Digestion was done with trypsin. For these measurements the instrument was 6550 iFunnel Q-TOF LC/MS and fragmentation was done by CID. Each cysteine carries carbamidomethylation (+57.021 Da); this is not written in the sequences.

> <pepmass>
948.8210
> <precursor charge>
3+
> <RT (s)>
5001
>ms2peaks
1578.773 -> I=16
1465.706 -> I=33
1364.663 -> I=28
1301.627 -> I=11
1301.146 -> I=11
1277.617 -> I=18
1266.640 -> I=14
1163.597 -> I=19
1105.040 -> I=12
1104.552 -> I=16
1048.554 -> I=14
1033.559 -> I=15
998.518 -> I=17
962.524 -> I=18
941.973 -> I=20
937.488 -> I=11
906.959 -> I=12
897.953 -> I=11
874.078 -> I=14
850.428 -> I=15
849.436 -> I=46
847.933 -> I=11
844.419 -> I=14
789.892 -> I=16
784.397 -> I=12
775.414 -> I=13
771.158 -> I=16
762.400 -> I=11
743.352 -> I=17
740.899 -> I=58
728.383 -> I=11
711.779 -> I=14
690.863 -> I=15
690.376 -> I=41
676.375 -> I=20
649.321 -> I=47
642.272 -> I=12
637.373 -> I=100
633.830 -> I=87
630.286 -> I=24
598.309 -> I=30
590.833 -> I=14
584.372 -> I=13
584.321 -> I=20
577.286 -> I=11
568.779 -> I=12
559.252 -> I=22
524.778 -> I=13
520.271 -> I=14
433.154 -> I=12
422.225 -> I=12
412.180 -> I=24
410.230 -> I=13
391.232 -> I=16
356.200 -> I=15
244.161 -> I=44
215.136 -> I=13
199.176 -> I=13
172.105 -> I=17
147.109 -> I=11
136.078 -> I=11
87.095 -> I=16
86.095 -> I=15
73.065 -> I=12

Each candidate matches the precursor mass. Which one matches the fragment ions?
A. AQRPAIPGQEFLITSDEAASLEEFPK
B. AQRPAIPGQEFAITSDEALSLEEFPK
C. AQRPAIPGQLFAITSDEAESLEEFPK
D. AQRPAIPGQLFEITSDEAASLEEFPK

Answer: B

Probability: 99%
Labelled peaks:
imm L/I	86.10
a2	172.11
y2	244.16
b3	356.20
y3	391.23
internal PGQE	412.18
internal TSDE	433.15
y4	520.27
b10²⁺	524.78
internal PGQEF	559.25
b11²⁺	598.31
internal PGQEFA	630.29
b12²⁺	633.83
b6	637.37
y5	649.32
b13²⁺	690.38
b14²⁺	740.90
y6	762.40
b15-H2O²⁺	775.41
y14²⁺	789.89
y7	849.44
b17-NH3²⁺	897.95
b18²⁺	941.97
y8	962.52
b19²⁺	998.52
y9	1033.56
b10	1048.55
y20²⁺	1104.55
b12	1266.64
y11	1277.62
b24²⁺	1301.15
y12	1364.66
y13	1465.71
y14	1578.77